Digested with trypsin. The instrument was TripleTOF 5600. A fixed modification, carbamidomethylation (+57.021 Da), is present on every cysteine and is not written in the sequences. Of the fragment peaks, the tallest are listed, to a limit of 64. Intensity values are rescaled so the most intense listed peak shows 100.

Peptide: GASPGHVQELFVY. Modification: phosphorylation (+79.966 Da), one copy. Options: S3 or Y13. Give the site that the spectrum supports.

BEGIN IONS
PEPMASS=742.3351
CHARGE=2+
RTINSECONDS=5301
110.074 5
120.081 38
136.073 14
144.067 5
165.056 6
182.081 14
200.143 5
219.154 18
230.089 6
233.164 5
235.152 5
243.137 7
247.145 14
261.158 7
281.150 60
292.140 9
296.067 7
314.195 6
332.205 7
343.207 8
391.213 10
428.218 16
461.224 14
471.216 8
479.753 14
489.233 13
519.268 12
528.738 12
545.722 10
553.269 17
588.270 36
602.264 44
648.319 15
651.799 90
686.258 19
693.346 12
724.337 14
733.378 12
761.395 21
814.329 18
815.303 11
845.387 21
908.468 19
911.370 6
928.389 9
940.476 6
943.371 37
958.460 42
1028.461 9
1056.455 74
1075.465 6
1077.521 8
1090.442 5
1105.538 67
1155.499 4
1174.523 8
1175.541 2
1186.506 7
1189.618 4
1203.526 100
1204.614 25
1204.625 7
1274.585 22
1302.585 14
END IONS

b12(2+) at 651.799, b10 at 1056.455 and b11 at 1203.526 can be explained by S3 but not by Y13. The modification resides on S3; written in full, GAS(ph)PGHVQELFVY.

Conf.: 99%
Peaks accounted for: y1 +Y = 182.081, y2 +V = 281.150, y3 +F = 428.218, b3 +GAS(ph) = 296.067, b7 = 686.258, b8 +Q = 814.329, b9 +E = 943.371, b10 +L = 1056.455, b10(2+) = 528.738, b11 +F = 1203.526, b11(2+) = 602.264, b12 +V = 1302.585, b12(2+) = 651.799, b9-H3PO4 = 845.387, b10-H3PO4 = 958.460, b11-H3PO4 = 1105.538, b11-NH3 = 1186.506, b11-H3PO4(2+) = 553.269, b12-H3PO4 = 1204.614, a10 = 1028.461, p-H3PO4(2+) = 693.346, internal-EL = 243.137, internal-FV = 247.145, internal-PGH = 292.140, internal-PGHVQ = 519.268, imm(H) = 110.074, imm(F) = 120.081, imm(Y) = 136.073